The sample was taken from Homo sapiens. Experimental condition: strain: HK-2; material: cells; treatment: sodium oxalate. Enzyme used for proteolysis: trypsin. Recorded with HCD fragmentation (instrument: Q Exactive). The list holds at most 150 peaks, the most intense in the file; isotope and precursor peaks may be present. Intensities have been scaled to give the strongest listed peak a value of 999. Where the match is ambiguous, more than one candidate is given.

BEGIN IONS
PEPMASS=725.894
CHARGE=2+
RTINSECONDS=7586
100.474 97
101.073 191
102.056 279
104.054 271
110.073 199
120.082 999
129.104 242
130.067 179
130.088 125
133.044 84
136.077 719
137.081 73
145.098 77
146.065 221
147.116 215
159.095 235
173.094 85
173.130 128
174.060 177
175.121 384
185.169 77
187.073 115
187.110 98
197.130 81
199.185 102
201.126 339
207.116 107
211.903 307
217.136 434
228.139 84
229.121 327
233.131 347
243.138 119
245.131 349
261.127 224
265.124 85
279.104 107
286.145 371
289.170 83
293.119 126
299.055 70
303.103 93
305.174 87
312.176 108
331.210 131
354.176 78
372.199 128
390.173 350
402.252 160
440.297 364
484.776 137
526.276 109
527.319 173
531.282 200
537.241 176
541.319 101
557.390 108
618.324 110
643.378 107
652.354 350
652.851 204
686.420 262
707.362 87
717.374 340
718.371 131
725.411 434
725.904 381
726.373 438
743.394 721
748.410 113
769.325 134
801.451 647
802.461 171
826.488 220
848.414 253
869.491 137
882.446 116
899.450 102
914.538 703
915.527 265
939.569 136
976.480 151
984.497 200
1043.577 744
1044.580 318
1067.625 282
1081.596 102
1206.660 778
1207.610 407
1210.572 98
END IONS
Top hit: FPYEIDEILGVR
Reliability: secure
Formula: C68H103N15O20
Calculated monoisotopic mass: 1449.7504 Da
From protein: Armadillo repeat-containing X-linked protein 2 (ARMCX2, Q7L311)
Taxon: Homo sapiens
Precursor neutral mass: 1449.773 Da
Termini: one end was not made by the enzyme
Stretches of unproven order: G10-V11
Assigned peaks: y1 at 175.12, y3 at 331.21, y5 at 557.39, y6 at 686.42, y7 at 801.45, y8 at 914.54, y9 at 1043.58, y10 at 1206.66, y11^2+ at 652.35, b2 at 245.13, b4 at 537.24, a2 at 217.14, prec-NH3^2+ at 717.37, immonium E at 102.06, immonium F at 120.08, immonium Y at 136.08, immonium Y 13C at 137.08, y11^2+ 13C at 652.85, y7 13C at 802.46, y9 13C at 1044.58